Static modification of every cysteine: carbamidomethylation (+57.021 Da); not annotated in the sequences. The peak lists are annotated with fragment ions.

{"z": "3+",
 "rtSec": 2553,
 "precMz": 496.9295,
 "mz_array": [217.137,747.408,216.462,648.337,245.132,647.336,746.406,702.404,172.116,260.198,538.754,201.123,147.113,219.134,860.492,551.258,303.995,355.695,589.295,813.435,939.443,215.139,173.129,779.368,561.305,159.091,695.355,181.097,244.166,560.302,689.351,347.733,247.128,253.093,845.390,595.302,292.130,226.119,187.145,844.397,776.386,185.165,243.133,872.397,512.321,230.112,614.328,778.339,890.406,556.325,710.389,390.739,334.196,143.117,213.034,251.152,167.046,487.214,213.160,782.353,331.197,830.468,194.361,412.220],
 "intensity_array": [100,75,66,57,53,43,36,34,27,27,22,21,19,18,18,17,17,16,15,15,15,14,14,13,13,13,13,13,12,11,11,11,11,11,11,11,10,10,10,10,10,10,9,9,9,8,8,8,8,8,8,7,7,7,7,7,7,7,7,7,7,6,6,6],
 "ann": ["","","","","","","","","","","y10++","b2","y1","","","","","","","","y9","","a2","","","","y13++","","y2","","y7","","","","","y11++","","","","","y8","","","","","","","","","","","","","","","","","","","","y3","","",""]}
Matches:
* VTVLHYSGDVSSPK: 90%
Mods: none | Formula: C66H105N17O22 | Monoisotopic mass: 1487.7620 Da | Mass error: +3.1 ppm | Share of listed intensity explained: 14% | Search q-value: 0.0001 | Taxon: Bos taurus

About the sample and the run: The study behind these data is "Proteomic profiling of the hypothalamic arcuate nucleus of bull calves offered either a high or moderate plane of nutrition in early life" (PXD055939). Species sampled: Bos taurus. Sample conditions: material: hypothalamic arcuate nucleus. Protease used: trypsin. Peptides were fragmented with HCD and the spectra were recorded on Q Exactive HF.